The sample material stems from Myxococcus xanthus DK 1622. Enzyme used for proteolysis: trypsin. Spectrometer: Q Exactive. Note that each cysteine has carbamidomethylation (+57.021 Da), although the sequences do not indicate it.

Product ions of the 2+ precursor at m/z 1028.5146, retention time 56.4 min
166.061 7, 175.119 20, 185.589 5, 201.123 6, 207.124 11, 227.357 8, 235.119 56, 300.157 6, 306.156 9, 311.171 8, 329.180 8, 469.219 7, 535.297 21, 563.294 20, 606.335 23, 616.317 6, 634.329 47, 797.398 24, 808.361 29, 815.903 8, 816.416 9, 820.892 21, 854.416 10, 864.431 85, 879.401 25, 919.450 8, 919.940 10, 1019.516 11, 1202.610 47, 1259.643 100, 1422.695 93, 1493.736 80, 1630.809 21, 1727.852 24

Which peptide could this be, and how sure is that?
LSQPHAYGPLLAGCSLSER
Confidence: secure
Also possible: none in contention

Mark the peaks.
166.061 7 [?], 175.119 20 [y1], 185.589 5 [?], 201.123 6 [b2], 207.124 11 [int. PH-CO], 227.357 8 [?], 235.119 56 [int. PH], 300.157 6 [?], 306.156 9 [int. PHA], 311.171 8 [b3-H2O], 329.180 8 [b3], 469.219 7 [int. PHAY], 535.297 21 [a5], 563.294 20 [b5], 606.335 23 [a6], 616.317 6 [b6-H2O], 634.329 47 [b6], 797.398 24 [b7], 808.361 29 [y7], 815.903 8 [y15²⁺], 816.416 9 [?], 820.892 21 [?], 854.416 10 [b8], 864.431 85 [y16²⁺], 879.401 25 [y8], 919.450 8 [y17-H2O²⁺], 919.940 10 [y17-NH3²⁺], 1019.516 11 [precursor-H2O²⁺], 1202.610 47 [y11], 1259.643 100 [y12], 1422.695 93 [y13], 1493.736 80 [y14], 1630.809 21 [y15], 1727.852 24 [y16]

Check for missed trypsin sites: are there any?
No, none.